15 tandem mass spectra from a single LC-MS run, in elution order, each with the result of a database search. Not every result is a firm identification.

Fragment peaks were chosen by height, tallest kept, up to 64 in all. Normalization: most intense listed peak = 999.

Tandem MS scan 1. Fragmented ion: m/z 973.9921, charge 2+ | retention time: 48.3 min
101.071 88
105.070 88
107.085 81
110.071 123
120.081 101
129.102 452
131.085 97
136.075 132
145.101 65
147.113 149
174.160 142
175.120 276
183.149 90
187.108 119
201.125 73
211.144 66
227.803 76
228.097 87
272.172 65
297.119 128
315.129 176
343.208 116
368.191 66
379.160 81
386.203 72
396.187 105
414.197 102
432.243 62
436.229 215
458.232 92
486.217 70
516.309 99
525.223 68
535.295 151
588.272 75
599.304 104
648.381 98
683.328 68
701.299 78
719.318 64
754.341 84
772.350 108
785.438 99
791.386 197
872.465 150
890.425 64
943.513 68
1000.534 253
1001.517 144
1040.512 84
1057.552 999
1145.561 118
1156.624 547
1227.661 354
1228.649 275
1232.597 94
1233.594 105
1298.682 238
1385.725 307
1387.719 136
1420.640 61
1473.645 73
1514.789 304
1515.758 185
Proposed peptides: {"GSTSVESAAVGGASHLVNFR with an M+1 precursor": "almost certain"}
Fragment ions:
| m/z | ion |
|---|---|
| 110.071 | H immonium |
| 120.081 | F immonium |
| 175.120 | y1 |
| 187.108 | internal-SV |
| 228.097 | b3-H2O |
| 315.129 | b4-H2O |
| 414.197 | b5-H2O |
| 436.229 | y3 |
| 535.295 | y4 |
| 648.381 | y5 |
| 701.299 | b8-H2O |
| 719.318 | b8 |
| 772.350 | b9-H2O |
| 785.438 | y6 |
| 872.465 | y7 |
| 943.513 | y8 |
| 1000.534 | y9 |
| 1040.512 | y10-NH3 |
| 1057.552 | y10 |
| 1156.624 | y11 |
| 1227.661 | y12 |
| 1298.682 | y13 |
| 1385.725 | y14 |
| 1514.789 | y15 |

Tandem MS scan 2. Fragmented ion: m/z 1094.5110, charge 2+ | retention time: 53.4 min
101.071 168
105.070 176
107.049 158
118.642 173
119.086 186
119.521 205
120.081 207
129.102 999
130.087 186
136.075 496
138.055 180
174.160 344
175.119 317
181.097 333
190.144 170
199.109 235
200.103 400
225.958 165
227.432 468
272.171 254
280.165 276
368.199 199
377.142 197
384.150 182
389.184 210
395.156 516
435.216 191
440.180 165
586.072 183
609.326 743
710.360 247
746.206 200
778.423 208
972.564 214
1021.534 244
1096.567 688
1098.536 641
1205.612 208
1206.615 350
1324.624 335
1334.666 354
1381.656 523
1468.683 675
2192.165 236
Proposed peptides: {"SN[Deamidated]GYPTVSGPEPQYTPTTYK": "highly likely"}
Fragment ions:
| m/z | ion |
|---|---|
| 101.071 | Q immonium |
| 129.102 | y1-H2O |
| 130.087 | y1-NH3 |
| 136.075 | Y immonium |
| 609.326 | y5 |
| 710.360 | y6 |
| 1098.536 | y9 |
| 1324.624 | y11 |
| 1381.656 | y12 |
| 1468.683 | y13 |

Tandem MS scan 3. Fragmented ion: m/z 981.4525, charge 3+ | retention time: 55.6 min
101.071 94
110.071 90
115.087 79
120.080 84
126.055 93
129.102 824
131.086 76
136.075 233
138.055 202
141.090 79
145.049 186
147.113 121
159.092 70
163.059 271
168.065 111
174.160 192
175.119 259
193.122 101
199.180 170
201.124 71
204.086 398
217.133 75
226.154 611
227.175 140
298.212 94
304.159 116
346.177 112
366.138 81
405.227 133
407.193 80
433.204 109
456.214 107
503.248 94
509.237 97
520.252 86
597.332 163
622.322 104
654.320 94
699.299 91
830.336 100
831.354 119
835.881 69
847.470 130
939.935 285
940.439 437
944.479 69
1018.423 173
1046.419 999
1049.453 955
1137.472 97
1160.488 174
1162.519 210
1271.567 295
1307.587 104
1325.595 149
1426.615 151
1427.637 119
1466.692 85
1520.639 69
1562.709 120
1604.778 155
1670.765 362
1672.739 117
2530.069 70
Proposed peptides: {"RPSDNEMSEPKPFTYLPQEFDEER with an M+1 precursor": "highly likely"}
Fragment ions:
| m/z | ion |
|---|---|
| 101.071 | Q immonium |
| 120.080 | F immonium |
| 136.075 | Y immonium |
| 175.119 | y1 |
| 304.159 | y2 |
| 346.177 | internal-PFT |
| 433.204 | y3 |
| 456.214 | b4 |
| 509.237 | internal-PFTY |
| 622.322 | internal-PFTYL |
| 699.299 | b6 |
| 830.336 | b7 |
| 835.881 | y13²⁺ |
| 939.935 | y15-NH3²⁺ |
| 940.439 | y15-NH3²⁺ M+1 |
| 1018.423 | a9 |
| 1046.419 | b9 |
| 1049.453 | y8 |
| 1162.519 | y9 |
| 1271.567 | b11 |
| 1307.587 | y10-H2O |
| 1325.595 | y10 |
| 1670.765 | y13 |

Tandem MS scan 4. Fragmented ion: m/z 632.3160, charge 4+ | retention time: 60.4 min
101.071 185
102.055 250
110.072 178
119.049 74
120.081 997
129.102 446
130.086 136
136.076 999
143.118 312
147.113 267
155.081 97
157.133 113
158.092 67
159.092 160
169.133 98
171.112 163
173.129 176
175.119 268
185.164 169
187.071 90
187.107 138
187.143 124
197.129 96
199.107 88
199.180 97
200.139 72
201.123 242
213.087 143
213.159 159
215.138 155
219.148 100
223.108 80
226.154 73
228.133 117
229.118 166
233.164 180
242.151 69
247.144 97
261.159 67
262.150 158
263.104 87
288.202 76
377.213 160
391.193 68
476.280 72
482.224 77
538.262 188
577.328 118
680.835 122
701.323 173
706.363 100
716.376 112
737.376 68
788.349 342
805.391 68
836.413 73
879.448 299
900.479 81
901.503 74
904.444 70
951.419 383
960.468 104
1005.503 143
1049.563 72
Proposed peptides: {"VTHHLQYPPGTELVYSYFESR with an M+3 precursor": "almost certain"}
Fragment ions:
| m/z | ion |
|---|---|
| 101.071 | Q immonium |
| 102.055 | E immonium |
| 110.072 | H immonium |
| 120.081 | F immonium |
| 136.076 | Y immonium |
| 155.081 | internal-PG |
| 158.092 | y1-NH3 |
| 173.129 | a2 |
| 175.119 | y1 |
| 185.164 | internal-LV-CO |
| 201.123 | b2 |
| 213.159 | internal-LV |
| 229.118 | b4-H2O²⁺ |
| 242.151 | internal-LQ |
| 262.150 | y2 |
| 391.193 | y3 |
| 482.224 | internal-PPGTE |
| 538.262 | y4 |
| 680.835 | b12²⁺ |
| 701.323 | y5 |
| 716.376 | b6 |
| 737.376 | b13²⁺ |
| 788.349 | y6 |
| 879.448 | b7 |
| 951.419 | y7 |

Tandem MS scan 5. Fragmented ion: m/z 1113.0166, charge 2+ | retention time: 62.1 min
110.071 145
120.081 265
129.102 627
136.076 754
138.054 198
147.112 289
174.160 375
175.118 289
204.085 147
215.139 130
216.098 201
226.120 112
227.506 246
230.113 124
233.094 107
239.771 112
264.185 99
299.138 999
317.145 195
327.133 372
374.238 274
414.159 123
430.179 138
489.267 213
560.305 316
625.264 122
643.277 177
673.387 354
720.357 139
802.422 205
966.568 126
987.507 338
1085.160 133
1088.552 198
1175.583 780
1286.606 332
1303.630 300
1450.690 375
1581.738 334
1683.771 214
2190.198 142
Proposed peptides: {"YYSQTMFQSTGQELADNLK with an M+1 precursor": "almost certain"}
Fragment ions:
| m/z | ion |
|---|---|
| 120.081 | F immonium |
| 129.102 | y1-H2O |
| 136.076 | Y immonium |
| 147.112 | y1 |
| 216.098 | internal-SQ |
| 230.113 | internal-QT |
| 233.094 | internal-TM |
| 299.138 | a2 |
| 317.145 | internal-SQT |
| 327.133 | b2 |
| 374.238 | y3 |
| 414.159 | b3 |
| 489.267 | y4 |
| 560.305 | y5 |
| 625.264 | b5-H2O |
| 643.277 | b5 |
| 673.387 | y6 |
| 802.422 | y7 |
| 987.507 | y9 |
| 1088.552 | y10 |
| 1175.583 | y11 |
| 1286.606 | y12-NH3 |
| 1303.630 | y12 |
| 1450.690 | y13 |
| 1581.738 | y14 |

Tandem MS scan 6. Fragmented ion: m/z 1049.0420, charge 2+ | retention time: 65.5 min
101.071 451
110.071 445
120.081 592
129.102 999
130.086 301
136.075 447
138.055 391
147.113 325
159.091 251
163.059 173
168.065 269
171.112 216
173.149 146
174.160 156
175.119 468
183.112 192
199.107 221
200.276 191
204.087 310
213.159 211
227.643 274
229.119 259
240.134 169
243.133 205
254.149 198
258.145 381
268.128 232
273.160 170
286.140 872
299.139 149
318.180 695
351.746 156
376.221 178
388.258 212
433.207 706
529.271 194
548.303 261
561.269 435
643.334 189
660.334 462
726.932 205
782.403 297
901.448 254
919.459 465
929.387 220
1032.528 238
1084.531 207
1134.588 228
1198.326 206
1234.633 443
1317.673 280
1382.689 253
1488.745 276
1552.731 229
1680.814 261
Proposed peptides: {"FGIVEGLM[Oxidation]TTIHAYTATQK": "almost certain"}
Fragment ions:
| m/z | ion |
|---|---|
| 101.071 | Q immonium |
| 110.071 | H immonium |
| 120.081 | F immonium |
| 129.102 | y1-H2O |
| 130.086 | y1-NH3 |
| 136.075 | Y immonium |
| 147.113 | y1 |
| 258.145 | y2-NH3 |
| 268.128 | internal-VEG-H2O |
| 286.140 | internal-VEG |
| 318.180 | b3 |
| 376.221 | y3 |
| 548.303 | y5 |
| 782.403 | y7 |
| 901.448 | y8-H2O |
| 919.459 | y8 |
| 1032.528 | y9 |
| 1234.633 | y11 |
| 1317.673 | y12-CH4SO |
| 1680.814 | y15 |

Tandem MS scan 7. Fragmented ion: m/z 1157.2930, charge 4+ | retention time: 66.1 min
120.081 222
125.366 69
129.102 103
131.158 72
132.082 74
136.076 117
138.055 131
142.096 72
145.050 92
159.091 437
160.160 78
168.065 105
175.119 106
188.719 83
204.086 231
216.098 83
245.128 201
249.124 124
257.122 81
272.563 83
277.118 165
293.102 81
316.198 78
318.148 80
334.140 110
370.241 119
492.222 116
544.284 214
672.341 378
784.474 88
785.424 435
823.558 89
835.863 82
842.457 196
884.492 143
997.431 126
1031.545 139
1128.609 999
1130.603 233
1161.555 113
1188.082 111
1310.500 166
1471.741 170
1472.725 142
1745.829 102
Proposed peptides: {"FEGWTEDSGHYPSLEWAQQSPPAHHTYNELPFVIQGQSPR with an M+3 precursor": "more likely than not", "FEGWTEDSGHYPSLEWAQQSPPAHHTYN[Deamidated]ELPFVIQGQSPR with an M+2 precursor": "less likely", "FEGWTEDSGHYPSLEWAQQ[Deamidated]SPPAHHTYNELPFVIQGQSPR with an M+2 precursor": "less likely"}
Either deamidation, or the instrument picked a heavier isotope.
Fragment ions (best match):
| m/z | ion |
|---|---|
| 120.081 | F immonium |
| 136.076 | Y immonium |
| 159.091 | W immonium |
| 175.119 | y1 |
| 216.098 | internal-QS |
| 245.128 | internal-PF |
| 249.124 | a2 |
| 257.122 | internal-QQ |
| 277.118 | b2 |
| 334.140 | b3 |
| 544.284 | y5 |
| 672.341 | y6 |
| 785.424 | y7 |
| 884.492 | y8 |
| 1128.609 | y10 |

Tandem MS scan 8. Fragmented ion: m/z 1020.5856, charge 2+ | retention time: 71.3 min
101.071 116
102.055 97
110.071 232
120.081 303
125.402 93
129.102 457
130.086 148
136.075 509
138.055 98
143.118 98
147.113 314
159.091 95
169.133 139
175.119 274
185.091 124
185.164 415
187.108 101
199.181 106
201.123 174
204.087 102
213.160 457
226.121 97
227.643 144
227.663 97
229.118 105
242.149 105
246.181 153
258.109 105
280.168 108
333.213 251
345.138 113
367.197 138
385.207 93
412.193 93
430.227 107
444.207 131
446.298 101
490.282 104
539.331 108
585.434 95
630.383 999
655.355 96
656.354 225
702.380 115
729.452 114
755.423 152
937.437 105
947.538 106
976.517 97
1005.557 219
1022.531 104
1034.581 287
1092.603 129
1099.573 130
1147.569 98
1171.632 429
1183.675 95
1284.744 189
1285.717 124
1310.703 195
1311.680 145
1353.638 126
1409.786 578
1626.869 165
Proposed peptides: {"VLVTGADVLHSFAVPSLSVK with an M+1 precursor": "almost certain"}
Fragment ions:
| m/z | ion |
|---|---|
| 110.071 | H immonium |
| 120.081 | F immonium |
| 129.102 | y1-H2O |
| 130.086 | y1-NH3 |
| 147.113 | y1 |
| 185.091 | internal-PS |
| 185.164 | a2 |
| 187.108 | internal-SV |
| 201.123 | internal-VT |
| 213.160 | b2 |
| 246.181 | y2 |
| 333.213 | y3 |
| 345.138 | internal-TGAD |
| 385.207 | internal-PSLS |
| 446.298 | y4 |
| 630.383 | y6 |
| 656.354 | b7 |
| 729.452 | y7 |
| 755.423 | b8 |
| 947.538 | y9 |
| 1005.557 | b10 |
| 1034.581 | y10 |
| 1092.603 | b11 |
| 1171.632 | y11 |
| 1284.744 | y12 |
| 1310.703 | b13 |
| 1409.786 | b14 |
| 1626.869 | y16 |

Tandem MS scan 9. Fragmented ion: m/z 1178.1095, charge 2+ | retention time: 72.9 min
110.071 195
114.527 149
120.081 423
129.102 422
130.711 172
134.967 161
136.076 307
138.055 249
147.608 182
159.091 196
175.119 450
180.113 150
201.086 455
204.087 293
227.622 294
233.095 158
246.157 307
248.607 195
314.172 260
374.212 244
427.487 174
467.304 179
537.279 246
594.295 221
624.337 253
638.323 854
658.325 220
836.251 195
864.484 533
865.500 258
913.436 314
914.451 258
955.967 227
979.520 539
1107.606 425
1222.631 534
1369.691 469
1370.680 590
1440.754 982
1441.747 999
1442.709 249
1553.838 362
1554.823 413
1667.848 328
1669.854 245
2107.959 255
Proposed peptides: {"AELEGWNLAFDKDLITYQAR with an M+2 precursor": "almost certain"}
Fragment ions:
| m/z | ion |
|---|---|
| 120.081 | F immonium |
| 136.076 | Y immonium |
| 159.091 | W immonium |
| 175.119 | y1 |
| 201.086 | b2 |
| 246.157 | y2 |
| 314.172 | b3 |
| 374.212 | y3 |
| 537.279 | y4 |
| 638.323 | y5 |
| 864.484 | y7 |
| 913.436 | b8 |
| 979.520 | y8 |
| 1107.606 | y9 |
| 1222.631 | y10 |
| 1369.691 | y11 |
| 1440.754 | y12 |
| 1441.747 | y12 M+1 |
| 1553.838 | y13 |
| 1667.848 | y14 |

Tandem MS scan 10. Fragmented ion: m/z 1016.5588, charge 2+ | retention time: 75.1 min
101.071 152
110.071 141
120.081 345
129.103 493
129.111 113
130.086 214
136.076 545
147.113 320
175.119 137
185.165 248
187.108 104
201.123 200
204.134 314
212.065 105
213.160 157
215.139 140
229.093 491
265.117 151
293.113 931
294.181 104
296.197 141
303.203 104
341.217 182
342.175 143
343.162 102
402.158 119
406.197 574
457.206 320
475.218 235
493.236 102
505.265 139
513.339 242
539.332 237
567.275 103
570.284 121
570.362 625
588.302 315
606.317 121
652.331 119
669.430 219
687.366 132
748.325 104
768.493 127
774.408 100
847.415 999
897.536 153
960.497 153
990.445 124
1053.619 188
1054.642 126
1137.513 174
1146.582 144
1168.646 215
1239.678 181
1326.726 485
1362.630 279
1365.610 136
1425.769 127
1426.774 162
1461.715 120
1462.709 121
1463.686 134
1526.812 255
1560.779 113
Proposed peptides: {"YEIVTVSADGVEVVGPLVGK with an M+1 precursor": "almost certain"}
Fragment ions:
| m/z | ion |
|---|---|
| 129.103 | y1-H2O |
| 130.086 | y1-NH3 |
| 136.076 | Y immonium |
| 147.113 | y1 |
| 185.165 | internal-IV-CO |
| 187.108 | y2-NH3 |
| 201.123 | internal-VT |
| 204.134 | y2 |
| 213.160 | internal-IV |
| 265.117 | a2 |
| 293.113 | b2 |
| 303.203 | y3 |
| 343.162 | internal-ADGV |
| 406.197 | b3 |
| 505.265 | b4 |
| 513.339 | y5 |
| 570.362 | y6 |
| 588.302 | b5-H2O |
| 606.317 | b5 |
| 669.430 | y7 |
| 687.366 | b6-H2O |
| 768.493 | y8 |
| 774.408 | b7-H2O |
| 897.536 | y9 |
| 1053.619 | y11 |
| 1168.646 | y12 |
| 1239.678 | y13 |
| 1326.726 | y14 |
| 1425.769 | y15 |
| 1426.774 | y15 M+1 |
| 1526.812 | y16 |

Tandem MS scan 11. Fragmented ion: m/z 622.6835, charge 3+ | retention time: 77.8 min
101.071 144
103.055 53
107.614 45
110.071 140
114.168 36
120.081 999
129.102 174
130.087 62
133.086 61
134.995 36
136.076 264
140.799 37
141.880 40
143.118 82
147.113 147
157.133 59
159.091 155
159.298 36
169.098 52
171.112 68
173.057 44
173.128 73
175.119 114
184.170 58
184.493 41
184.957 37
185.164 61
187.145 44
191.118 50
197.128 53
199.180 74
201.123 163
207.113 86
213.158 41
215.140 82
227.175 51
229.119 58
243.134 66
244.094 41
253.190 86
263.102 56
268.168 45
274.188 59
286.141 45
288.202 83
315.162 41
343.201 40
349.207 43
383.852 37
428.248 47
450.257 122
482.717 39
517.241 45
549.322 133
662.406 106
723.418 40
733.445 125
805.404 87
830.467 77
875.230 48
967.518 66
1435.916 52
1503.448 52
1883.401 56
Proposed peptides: {"VSQILELDSFALVTTTK with an M+1 precursor": "almost certain"}
Fragment ions:
| m/z | ion |
|---|---|
| 101.071 | Q immonium |
| 120.081 | F immonium |
| 129.102 | y1-H2O |
| 130.087 | y1-NH3 |
| 147.113 | y1 |
| 169.098 | b2-H2O |
| 315.162 | b3 |
| 349.207 | y3 |
| 428.248 | b4 |
| 450.257 | y4 |
| 549.322 | y5 |
| 662.406 | y6 |
| 733.445 | y7 |

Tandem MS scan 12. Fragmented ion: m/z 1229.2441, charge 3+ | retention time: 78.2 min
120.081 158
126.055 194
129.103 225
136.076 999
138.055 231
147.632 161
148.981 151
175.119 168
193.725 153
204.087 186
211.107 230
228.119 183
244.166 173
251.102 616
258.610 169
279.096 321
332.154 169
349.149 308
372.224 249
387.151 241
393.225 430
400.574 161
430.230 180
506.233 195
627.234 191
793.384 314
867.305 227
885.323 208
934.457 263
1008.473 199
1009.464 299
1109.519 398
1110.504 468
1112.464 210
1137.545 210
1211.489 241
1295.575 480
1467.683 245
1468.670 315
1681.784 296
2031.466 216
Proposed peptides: {"DYYGQEEVAGVSIPAAEHSTITAWTQSGEVDAFR with an M+1 precursor": "highly likely"}
Fragment ions:
| m/z | ion |
|---|---|
| 120.081 | F immonium |
| 136.076 | Y immonium |
| 175.119 | y1 |
| 251.102 | a2 |
| 279.096 | b2 |
| 349.149 | internal-YGQ |
| 387.151 | internal-QEE |
| 393.225 | y3 |
| 506.233 | internal-PAAEH |
| 627.234 | b5 |
| 793.384 | y7 |
| 867.305 | b7-H2O |
| 885.323 | b7 |
| 1008.473 | y9 |
| 1009.464 | y18-NH3²⁺ |
| 1109.519 | y10 |
| 1112.464 | b10 |
| 1137.545 | y21²⁺ |
| 1467.683 | y13 |

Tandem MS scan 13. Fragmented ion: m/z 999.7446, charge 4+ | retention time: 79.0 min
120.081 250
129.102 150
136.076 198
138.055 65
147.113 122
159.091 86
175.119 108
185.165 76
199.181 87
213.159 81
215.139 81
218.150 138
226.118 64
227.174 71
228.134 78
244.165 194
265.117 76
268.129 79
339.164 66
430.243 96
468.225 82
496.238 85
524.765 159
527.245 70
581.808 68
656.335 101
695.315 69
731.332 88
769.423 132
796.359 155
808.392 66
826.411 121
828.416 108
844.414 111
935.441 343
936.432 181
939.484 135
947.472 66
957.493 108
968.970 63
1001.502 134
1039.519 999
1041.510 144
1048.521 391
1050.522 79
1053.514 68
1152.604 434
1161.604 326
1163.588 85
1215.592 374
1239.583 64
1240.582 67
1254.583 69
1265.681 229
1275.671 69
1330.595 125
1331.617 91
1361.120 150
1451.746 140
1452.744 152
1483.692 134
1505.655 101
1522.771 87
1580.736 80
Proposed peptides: {"AM[Oxidation]SRPFGTALLIGGVDDDGPQLWHLDPSGTYTLYDAK with an M+2 precursor": "about even", "AM[Oxidation]SRPFGTALLIGGVDDDGPQ[Deamidated]LWHLDPSGTYTLYDAK with an M+1 precursor": "less likely"}
Either deamidation, or the instrument picked a heavier isotope.
Fragment ions (best match):
| m/z | ion |
|---|---|
| 120.081 | F immonium |
| 129.102 | y1-H2O |
| 136.076 | Y immonium |
| 147.113 | y1 |
| 159.091 | W immonium |
| 218.150 | y2 |
| 228.134 | internal-IGG |
| 468.225 | b9²⁺ |
| 496.238 | y4 |
| 524.765 | b10²⁺ |
| 935.441 | b9 |
| 1048.521 | b10 |
| 1161.604 | b11 |
| 1215.592 | y11 |
| 1330.595 | y12 |
| 1580.736 | y14 |

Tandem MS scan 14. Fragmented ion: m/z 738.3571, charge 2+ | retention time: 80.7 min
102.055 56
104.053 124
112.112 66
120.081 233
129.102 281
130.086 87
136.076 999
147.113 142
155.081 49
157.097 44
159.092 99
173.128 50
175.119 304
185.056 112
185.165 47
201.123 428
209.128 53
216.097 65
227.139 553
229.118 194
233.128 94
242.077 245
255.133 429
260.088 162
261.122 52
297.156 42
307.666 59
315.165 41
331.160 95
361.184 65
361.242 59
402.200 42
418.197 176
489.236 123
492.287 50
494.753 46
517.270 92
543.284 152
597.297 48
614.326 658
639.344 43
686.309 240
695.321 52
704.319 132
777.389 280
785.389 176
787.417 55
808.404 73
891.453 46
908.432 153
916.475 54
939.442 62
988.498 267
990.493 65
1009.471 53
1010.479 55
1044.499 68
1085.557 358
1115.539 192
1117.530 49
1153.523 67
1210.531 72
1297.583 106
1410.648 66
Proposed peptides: {"DSGVAEEFFMTLK with an M+2 precursor": "almost certain"}
Fragment ions:
| m/z | ion |
|---|---|
| 102.055 | E immonium |
| 104.053 | M immonium |
| 120.081 | F immonium |
| 129.102 | y1-H2O |
| 130.086 | y1-NH3 |
| 147.113 | y1 |
| 185.056 | b2-H2O |
| 242.077 | b3-H2O |
| 260.088 | b3 |
| 361.242 | y3 |
| 492.287 | y4 |
| 639.344 | y5 |
| 1044.499 | y8 |
| 1115.539 | y9 |

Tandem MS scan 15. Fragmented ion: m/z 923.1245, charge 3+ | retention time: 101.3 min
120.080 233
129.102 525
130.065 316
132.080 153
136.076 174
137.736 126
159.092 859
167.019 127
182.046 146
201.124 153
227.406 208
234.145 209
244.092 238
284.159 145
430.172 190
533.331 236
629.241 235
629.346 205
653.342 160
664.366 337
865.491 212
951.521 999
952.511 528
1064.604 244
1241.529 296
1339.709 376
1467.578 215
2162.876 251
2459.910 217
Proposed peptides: {"ESKDPNDVLNEWSTSLSSLMSLVSK with an M+1 precursor": "more likely than not"}
Fragment ions:
| m/z | ion |
|---|---|
| 129.102 | y1-H2O |
| 159.092 | W immonium |
| 234.145 | y2 |
| 430.172 | internal-NEW |
| 533.331 | y5 |
| 664.366 | y6 |
| 951.521 | y9 |
| 1064.604 | y10 |
| 1339.709 | y13 |

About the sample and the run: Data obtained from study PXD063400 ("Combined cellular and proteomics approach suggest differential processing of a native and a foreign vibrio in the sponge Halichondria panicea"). The biological material was derived from Halichondria panicea. Experimental condition: material: dissociated sponge cells. Digest: trypsin. Mass spectrometer: Q Exactive Plus. Fragmentation method: HCD.